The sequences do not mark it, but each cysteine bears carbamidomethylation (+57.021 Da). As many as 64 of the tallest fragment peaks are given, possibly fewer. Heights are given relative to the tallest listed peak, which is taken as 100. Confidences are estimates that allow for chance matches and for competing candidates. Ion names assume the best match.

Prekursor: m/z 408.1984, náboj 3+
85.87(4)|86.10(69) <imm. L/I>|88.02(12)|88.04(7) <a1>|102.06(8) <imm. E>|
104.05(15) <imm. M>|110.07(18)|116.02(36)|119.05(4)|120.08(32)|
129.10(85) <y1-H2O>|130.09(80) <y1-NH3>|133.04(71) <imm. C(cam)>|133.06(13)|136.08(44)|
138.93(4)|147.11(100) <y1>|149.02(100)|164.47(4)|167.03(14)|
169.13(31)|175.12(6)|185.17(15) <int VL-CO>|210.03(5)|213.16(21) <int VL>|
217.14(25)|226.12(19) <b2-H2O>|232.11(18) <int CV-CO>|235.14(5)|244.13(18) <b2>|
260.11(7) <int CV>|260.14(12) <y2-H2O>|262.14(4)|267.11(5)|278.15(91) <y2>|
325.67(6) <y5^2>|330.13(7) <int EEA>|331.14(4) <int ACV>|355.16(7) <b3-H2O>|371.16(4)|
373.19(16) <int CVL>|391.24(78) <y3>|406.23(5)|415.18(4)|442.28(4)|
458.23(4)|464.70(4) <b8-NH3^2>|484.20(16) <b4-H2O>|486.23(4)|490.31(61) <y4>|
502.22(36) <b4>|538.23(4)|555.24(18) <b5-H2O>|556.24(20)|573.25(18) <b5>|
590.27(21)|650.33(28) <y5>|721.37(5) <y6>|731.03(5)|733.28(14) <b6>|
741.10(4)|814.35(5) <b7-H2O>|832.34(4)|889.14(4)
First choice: DKEEACVLMK
How sure: very high
Not ruled out: -
Mods: only the fixed ones; Chemical formula: C50H87N13O18S2; Calculated monoisotopic mass: 1221.5733 Da; Bond coverage: 7 of 9; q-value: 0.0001; Protein's organism: Helicobacter pylori; Observed mass: 1221.573 Da

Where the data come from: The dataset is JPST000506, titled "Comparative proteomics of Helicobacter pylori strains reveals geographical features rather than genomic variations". The sample: organism: Helicobacter pylori. Digestion enzyme: trypsin.